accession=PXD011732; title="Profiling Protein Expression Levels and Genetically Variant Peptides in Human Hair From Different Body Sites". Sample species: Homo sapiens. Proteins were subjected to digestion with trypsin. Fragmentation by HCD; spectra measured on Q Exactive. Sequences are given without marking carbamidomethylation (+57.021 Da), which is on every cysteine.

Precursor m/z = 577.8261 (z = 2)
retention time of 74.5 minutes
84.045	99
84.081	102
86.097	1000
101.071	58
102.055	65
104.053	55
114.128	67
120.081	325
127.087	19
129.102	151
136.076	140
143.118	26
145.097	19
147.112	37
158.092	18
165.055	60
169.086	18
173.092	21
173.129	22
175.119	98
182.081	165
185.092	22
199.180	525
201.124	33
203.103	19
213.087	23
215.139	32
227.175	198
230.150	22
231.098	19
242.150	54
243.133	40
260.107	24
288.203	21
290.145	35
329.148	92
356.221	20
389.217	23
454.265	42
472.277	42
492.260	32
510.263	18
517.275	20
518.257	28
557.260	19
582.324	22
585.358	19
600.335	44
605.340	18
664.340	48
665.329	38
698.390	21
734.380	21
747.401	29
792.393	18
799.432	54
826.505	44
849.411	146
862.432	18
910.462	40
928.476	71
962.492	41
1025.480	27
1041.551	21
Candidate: LLETKLQFY, probability 99%
Modifications: none
Chemical formula: C56H87N11O15
Error: -0.6 ppm
Precursor neutral mass: 1153.638 Da
Annotation:
84.045	99 [immonium E-H2O]
84.081	102 [immonium K-NH3]
86.097	1000 [immonium L/I]
101.071	58 [immonium Q]
102.055	65 [immonium E]
104.053	55 [?]
114.128	67 [?]
120.081	325 [immonium F]
127.087	19 [?]
129.102	151 [?]
136.076	140 [immonium Y]
143.118	26 [?]
145.097	19 [?]
147.112	37 [?]
158.092	18 [?]
165.055	60 [?]
169.086	18 [?]
173.092	21 [?]
173.129	22 [?]
175.119	98 [?]
182.081	165 [y_1]
185.092	22 [?]
199.180	525 [a_2]
201.124	33 [?]
203.103	19 [internal-ET-CO]
213.087	23 [internal-ET-H2O]
215.139	32 [internal-LE-CO]
227.175	198 [b_2]
230.150	22 [internal-TK]
231.098	19 [internal-ET]
242.150	54 [internal-LQ]
243.133	40 [internal-LE]
260.107	24 [?]
288.203	21 [?]
290.145	35 [?]
329.148	92 [y_2]
356.221	20 [b_3]
389.217	23 [internal-LQF]
454.265	42 [?]
472.277	42 [internal-LETK]
492.260	32 [?]
510.263	18 [?]
517.275	20 [?]
518.257	28 [?]
557.260	19 [?]
582.324	22 [?]
585.358	19 [b_5]
600.335	44 [?]
605.340	18 [?]
664.340	48 [?]
665.329	38 [?]
698.390	21 [y_5]
734.380	21 [?]
747.401	29 [?]
792.393	18 [?]
799.432	54 [y_6]
826.505	44 [b_7]
849.411	146 [?]
862.432	18 [?]
910.462	40 [y_7-H2O]
928.476	71 [y_7]
962.492	41 [?]
1025.480	27 [?]
1041.551	21 [y_8]